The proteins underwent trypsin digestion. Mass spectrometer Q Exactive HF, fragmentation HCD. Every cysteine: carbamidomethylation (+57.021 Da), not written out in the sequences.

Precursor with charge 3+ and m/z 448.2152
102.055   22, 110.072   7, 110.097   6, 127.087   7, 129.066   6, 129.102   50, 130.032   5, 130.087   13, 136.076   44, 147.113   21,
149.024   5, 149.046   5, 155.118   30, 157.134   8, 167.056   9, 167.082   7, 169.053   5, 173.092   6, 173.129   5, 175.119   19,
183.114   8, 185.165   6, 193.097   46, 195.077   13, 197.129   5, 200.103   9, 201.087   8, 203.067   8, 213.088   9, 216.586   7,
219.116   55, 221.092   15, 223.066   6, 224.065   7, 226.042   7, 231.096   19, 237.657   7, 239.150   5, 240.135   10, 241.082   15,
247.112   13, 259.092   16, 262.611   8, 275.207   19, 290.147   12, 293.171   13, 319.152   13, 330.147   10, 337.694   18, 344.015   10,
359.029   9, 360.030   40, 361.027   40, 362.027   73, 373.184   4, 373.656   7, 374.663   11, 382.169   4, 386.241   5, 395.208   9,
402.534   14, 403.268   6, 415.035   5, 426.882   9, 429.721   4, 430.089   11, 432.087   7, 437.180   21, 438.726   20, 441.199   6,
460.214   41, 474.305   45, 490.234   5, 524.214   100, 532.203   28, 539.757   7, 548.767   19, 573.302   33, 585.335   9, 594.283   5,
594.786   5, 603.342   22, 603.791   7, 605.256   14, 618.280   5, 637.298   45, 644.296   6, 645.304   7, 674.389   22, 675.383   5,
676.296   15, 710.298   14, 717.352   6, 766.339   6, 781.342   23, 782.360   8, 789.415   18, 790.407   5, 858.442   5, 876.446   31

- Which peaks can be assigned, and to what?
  [(147.113, "y1"), (275.207, "y2"), (403.268, "y3"), (474.305, "y4"), (237.657, "y4²⁺"), (603.342, "y5"), (674.389, "y6"), (337.694, "y6²⁺"), (789.415, "y7"), (395.208, "y7²⁺"), (876.446, "y8"), (438.726, "y8²⁺"), (548.767, "y10²⁺"), (247.112, "b2"), (129.102, "y1-H2O"), (130.087, "y1-NH3"), (386.241, "y3-NH3"), (585.335, "y5-H2O"), (293.171, "y5-H2O²⁺"), (858.442, "y8-H2O"), (429.721, "y8-H2O²⁺"), (539.757, "y10-H2O²⁺"), (183.114, "b2-CH4SO"), (240.135, "b3-CH4SO"), (490.234, "b5-CH4SO"), (605.256, "b6-CH4SO"), (676.296, "b7-CH4SO"), (219.116, "a2"), (426.882, "prec-CH4SO³⁺"), (102.055, "imm E"), (136.076, "imm Y")]

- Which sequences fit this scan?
  M[Oxidation]VGYSDAEAQKK
P(correct): 99%
Apparently also in the isolation window: EELSM[Oxidation]DR, 2+, precursor 448.19. Ions: y1 175.119, b2 259.092, y2 290.147, y3 437.180, y4 524.214, y5 637.298, y6 766.339